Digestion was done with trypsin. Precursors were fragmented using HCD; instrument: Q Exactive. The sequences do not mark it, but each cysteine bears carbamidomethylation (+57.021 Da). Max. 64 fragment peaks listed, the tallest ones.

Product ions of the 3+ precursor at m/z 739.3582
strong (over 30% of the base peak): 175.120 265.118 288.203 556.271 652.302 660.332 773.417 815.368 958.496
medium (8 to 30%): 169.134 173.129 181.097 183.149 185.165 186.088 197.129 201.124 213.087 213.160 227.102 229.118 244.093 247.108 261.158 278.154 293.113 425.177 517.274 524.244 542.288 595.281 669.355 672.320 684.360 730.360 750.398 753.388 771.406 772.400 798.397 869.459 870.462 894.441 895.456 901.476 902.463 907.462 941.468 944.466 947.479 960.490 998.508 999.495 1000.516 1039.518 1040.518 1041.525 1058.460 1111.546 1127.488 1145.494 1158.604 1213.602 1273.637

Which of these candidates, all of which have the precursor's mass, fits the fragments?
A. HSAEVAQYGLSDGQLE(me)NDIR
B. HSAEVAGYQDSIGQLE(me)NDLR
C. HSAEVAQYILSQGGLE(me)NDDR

HSAEVAGYQDSIGQLE(me)NDLR (B). The counts of b and y ions that match are 11 for A, 16 for B and 5 for C.

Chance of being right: 90%
Peaks accounted for:
y1	175.120
y2	288.203
y4	517.274
y5	660.332
y6	773.417
y7	901.476
y8	958.496
y10	1158.604
y11	1273.637
b4	425.177
b5	524.244
b6	595.281
b7	652.302
b8	815.368
b10	1058.460
b11	1145.494
y8-NH3	941.468
b11-H2O	1127.488
internal-SI-CO	173.129
internal-GQ	186.088
internal-SI	201.124
internal-EV	229.118
internal-QD	244.093